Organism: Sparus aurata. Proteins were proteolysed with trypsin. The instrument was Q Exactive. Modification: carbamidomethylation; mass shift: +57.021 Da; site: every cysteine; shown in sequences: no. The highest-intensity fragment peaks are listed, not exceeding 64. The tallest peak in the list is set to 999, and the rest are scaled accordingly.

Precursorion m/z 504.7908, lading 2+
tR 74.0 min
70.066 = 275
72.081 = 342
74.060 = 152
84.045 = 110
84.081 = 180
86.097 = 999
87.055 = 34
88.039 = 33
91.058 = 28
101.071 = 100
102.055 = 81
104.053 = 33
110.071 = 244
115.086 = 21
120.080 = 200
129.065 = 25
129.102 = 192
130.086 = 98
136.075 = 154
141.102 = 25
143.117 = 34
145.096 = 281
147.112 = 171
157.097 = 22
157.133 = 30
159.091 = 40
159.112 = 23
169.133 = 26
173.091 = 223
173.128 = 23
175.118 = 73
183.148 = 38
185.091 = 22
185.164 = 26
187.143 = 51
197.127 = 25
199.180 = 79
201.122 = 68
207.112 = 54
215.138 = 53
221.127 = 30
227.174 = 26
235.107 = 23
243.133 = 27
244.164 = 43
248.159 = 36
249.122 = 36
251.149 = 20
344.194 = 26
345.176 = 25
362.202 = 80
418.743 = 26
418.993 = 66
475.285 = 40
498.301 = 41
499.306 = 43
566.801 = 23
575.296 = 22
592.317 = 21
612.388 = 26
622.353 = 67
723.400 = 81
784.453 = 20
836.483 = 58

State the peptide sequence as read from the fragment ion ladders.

Precursor at m/z 504.7908 and 2+, hence neutral mass 1007.567 Da.

The y-ion series, read from the C-terminus, with a start of 19.018 (water plus a proton):
y1 147.112: +128.094 = K
y2 248.159: +101.047 = T
y3 362.202: +114.043 = N
y4 475.285: +113.083 = L/I
y5 622.353: +147.068 = F
y6 723.400: +101.047 = T
y7 836.483: +113.083 = L/I
Spacing between the final y ion and MH+: 172.09 = a gap that may be A + T (this step gives no order)

That gives <172.09>LTFLNTK; these steps do not settle the rest. Mass does not tell L from I, so L stands for either.

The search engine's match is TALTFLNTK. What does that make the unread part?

TA weighs 172.085, for the gap of 172.09.
Total: 1007.565 Da calculated, 1007.567 Da from the precursor.

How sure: secure, 99%
Interpreted peaks: {"y1": 147.112, "y2": 248.159, "y3": 362.202, "y4": 475.285, "y5": 622.353, "y6": 723.400, "y7": 836.483, "y7 2+": 418.743, "b2": 173.091, "y1-H2O": 129.102, "y1-NH3": 130.086, "y3-H2O": 344.194, "y3-NH3": 345.176, "a1": 74.060, "a2": 145.096, "int LT-CO": 187.143, "int LT-H2O": 197.127, "int LT": 215.138, "int TF-CO": 221.127, "int TF": 249.122, "Imm-K-NH3": 84.081, "Imm-L/I": 86.097, "Imm-N": 87.055, "Imm-F": 120.080}